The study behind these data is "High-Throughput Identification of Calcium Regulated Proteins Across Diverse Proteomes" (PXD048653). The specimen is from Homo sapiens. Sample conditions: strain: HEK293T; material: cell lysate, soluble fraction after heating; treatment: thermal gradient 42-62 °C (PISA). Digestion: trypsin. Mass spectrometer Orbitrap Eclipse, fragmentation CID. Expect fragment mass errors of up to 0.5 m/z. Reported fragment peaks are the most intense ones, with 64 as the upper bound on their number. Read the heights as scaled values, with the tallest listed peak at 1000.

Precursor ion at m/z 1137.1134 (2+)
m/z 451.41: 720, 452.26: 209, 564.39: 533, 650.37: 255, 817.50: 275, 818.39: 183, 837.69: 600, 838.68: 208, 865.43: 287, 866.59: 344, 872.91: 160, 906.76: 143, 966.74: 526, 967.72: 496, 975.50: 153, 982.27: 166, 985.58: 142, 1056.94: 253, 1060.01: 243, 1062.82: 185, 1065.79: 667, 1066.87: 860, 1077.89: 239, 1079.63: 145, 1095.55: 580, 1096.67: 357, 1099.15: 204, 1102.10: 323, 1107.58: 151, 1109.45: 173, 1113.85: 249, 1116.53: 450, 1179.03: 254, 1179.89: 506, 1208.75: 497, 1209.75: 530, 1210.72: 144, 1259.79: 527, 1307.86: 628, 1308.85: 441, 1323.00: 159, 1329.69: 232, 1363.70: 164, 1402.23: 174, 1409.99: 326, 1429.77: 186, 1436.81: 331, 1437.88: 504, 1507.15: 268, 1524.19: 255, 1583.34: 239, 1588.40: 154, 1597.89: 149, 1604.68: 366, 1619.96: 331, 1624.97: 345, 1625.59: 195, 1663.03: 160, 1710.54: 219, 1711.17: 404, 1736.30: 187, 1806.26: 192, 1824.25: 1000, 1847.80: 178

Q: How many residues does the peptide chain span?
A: Length: 14 residues.

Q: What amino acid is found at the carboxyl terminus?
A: Lysine (K).

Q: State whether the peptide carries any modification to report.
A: Yes, the peptide has a TMTpro tag on the N-terminus, carbamidomethylation on C11 and a TMTpro tag on K14.

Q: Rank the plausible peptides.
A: (+304.21)-SEETNTEIVEC(+57.02)ILK(+304.21)
Probability correct: 99%

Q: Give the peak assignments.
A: [(451.41, "y1"), (1065.79, "y6"), (1307.86, "y8"), (837.69, "y4"), (1095.55, "b7"), (564.39, "y2"), (966.74, "y5"), (1208.75, "b8"), (1308.85, "y8 M+1"), (1096.67, "b7 M+1"), (1436.81, "b10"), (865.43, "b5"), (650.37, "b3"), (1179.03, "y7"), (452.26, "y1 M+1"), (838.68, "y4 M+1")]